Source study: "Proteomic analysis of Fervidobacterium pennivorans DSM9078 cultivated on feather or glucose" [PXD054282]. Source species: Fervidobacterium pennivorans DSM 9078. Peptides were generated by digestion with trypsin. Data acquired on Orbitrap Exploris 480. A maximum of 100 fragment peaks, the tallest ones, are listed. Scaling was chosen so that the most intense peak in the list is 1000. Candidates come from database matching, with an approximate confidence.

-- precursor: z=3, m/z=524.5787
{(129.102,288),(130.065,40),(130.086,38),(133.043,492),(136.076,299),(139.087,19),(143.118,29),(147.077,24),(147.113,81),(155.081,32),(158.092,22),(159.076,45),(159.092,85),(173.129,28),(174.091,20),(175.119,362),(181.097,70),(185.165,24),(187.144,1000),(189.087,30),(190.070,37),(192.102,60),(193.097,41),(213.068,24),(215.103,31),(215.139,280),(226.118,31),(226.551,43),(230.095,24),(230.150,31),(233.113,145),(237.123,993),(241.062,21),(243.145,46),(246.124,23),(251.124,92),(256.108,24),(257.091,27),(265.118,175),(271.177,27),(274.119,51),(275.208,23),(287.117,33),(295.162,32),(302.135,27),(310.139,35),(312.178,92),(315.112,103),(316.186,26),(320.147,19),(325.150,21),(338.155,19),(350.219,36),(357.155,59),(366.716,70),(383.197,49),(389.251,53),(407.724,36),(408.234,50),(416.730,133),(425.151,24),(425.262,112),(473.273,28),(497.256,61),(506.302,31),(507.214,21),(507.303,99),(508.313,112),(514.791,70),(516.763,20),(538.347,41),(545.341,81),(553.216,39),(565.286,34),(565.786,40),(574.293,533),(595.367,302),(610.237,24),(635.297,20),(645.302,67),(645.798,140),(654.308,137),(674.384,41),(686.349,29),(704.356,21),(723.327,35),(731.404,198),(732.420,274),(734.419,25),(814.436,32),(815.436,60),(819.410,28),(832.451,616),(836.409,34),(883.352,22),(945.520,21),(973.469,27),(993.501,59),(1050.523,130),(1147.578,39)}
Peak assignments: 175.119 = y1+, 312.178 = y2+, 425.262 = y3+, 538.347 = y4+, 595.367 = y5+, 732.420 = y6+, 366.716 = y6++, 993.501 = y8+, 497.256 = y8++, 1050.523 = y9+, 1147.578 = y10+, 574.293 = y10++, 383.197 = y10+++, 654.308 = y11++, 265.118 = b2+, 425.151 = b3+, 158.092 = y1-NH3+, 408.234 = y3-NH3+, 516.763 = y9-H2O++, 565.286 = y10-H2O++, 645.302 = y11-H2O++, 645.798 = y11-NH3++, 237.123 = a2+, 155.081 = internal-PG, 315.112 = internal-C[Carbamidomethyl]PG, 553.216 = internal-PGC[Carbamidomethyl]TH, 610.237 = internal-PGC[Carbamidomethyl]THG, 133.043 = imm. C(cam), 136.076 = imm. Y, 565.786 = y10-H2O++ M+1
Peptide: TYC[Carbamidomethyl]PGC[Carbamidomethyl]THGIIHR 99%
Modified residues: carbamidomethylation on C3 and carbamidomethylation on C6
Molecular formula: C66H102N22O19S2
Monoisotopic mass: 1570.7133 Da
Precursor mass error: +0.6 ppm
Explained intensity: 49%
Bond coverage: 10 of 12
From protein: 2-oxoacid:ferredoxin oxidoreductase, beta subunit (Ferpe_0350, H9UAE8)
Peptide ends: one end was not made by the enzyme
Order not shown by the fragments: T1-Y2, C6-T7